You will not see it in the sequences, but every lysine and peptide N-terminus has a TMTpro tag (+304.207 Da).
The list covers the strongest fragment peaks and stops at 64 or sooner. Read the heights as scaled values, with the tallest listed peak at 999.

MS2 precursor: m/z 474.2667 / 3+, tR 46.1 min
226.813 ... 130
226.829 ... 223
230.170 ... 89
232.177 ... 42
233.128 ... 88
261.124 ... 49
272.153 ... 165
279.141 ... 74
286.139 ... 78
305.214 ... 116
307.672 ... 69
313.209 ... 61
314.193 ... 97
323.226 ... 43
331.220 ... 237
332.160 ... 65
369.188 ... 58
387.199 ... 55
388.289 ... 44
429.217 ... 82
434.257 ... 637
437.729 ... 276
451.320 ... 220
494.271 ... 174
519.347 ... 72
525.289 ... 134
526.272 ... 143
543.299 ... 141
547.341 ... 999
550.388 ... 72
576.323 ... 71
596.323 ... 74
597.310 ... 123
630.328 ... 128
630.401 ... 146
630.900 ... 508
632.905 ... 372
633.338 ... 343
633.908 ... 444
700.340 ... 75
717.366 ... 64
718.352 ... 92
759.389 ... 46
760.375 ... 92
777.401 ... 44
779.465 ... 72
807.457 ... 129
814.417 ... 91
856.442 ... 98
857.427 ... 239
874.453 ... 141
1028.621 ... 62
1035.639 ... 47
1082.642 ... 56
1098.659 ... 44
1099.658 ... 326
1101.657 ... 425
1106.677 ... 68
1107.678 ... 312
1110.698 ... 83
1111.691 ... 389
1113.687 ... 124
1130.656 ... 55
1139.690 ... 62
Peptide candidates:
1. ELPYAPDRR | 0.99
Molecular formula: C57[13C]7H102N16[15N]2O18 | Mass error: -0.9 ppm | Share of listed intensity explained: 47% | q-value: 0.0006 | Measured neutral mass: 1419.778 Da | Order taken from the database: P6-D7
Peak labels:
226.813 ... 130 ?
226.829 ... 223 ?
230.170 ... 89 ?
232.177 ... 42 ?
233.128 ... 88 internal PY-CO
261.124 ... 49 internal PY
272.153 ... 165 y4++
279.141 ... 74 ?
286.139 ... 78 ?
305.214 ... 116 whole tag
307.672 ... 69 y5++
313.209 ... 61 y2-H2O
314.193 ... 97 y2-NH3
323.226 ... 43 ?
331.220 ... 237 y2
332.160 ... 65 internal PYA
369.188 ... 58 internal PDR
387.199 ... 55 ?
388.289 ... 44 ?
429.217 ... 82 y3-NH3
434.257 ... 637 b1
437.729 ... 276 y7++
451.320 ... 220 ?
494.271 ... 174 y8++
519.347 ... 72 a2
525.289 ... 134 y4-H2O
526.272 ... 143 y4-NH3
543.299 ... 141 y4
547.341 ... 999 b2
550.388 ... 72 ?
576.323 ... 71 ?
596.323 ... 74 y5-H2O
597.310 ... 123 y5-NH3
630.328 ... 128 ?
630.401 ... 146 ?
630.900 ... 508 ?
632.905 ... 372 ?
633.338 ... 343 ?
633.908 ... 444 ?
700.340 ... 75 internal PYAPDR
717.366 ... 64 ?
718.352 ... 92 ?
759.389 ... 46 y6-H2O
760.375 ... 92 y6-NH3
777.401 ... 44 y6
779.465 ... 72 a4
807.457 ... 129 b4
814.417 ... 91 ?
856.442 ... 98 y7-H2O
857.427 ... 239 y7-NH3
874.453 ... 141 y7
1028.621 ... 62 ?
1035.639 ... 47 ?
1082.642 ... 56 ?
1098.659 ... 44 ?
1099.658 ... 326 ?
1101.657 ... 425 ?
1106.677 ... 68 ?
1107.678 ... 312 ?
1110.698 ... 83 ?
1111.691 ... 389 ?
1113.687 ... 124 ?
1130.656 ... 55 ?
1139.690 ... 62 ?

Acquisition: Protein digestion was performed with trypsin. Tandem mass spectra were obtained on Orbitrap Fusion Lumos.